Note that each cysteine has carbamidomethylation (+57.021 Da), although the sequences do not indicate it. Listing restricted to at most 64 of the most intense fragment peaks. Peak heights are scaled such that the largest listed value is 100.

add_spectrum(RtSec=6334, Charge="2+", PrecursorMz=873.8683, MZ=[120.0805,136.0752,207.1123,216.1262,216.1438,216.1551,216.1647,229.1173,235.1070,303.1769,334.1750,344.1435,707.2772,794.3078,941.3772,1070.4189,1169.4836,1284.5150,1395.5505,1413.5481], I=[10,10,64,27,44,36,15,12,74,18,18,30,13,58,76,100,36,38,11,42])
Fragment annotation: immonium F = 120.0805, a2 = 207.1123, int VE = 229.1173, b2 = 235.1070, y3 = 303.1769, b3 = 334.1750, int VED = 344.1435, y6 = 707.2772, y7 = 794.3078, y8 = 941.3772, y9 = 1070.4189, y10 = 1169.4836, y11 = 1284.5150, y12-H2O = 1395.5505, y12 = 1413.5481
Possible peptides:
1. SFVEDVEFSCEDAGR [confident]
Mods: only the fixed ones
Calculated mass: 1745.7203 Da
Share of listed intensity explained: 82%
Bonds covered: 9 of 14
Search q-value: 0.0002
Order not fixed by the main ion series: S1-F2, C10-D12, A13-R15

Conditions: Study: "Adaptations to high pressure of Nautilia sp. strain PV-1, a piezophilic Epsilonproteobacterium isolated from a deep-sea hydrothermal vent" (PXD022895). Organism of origin: Nautilia sp. PV-1. Conditions of this sample: strain: PV-1; material: cells; genome: NZ_CP026530. The protease used was trypsin. Measured on Q Exactive HF.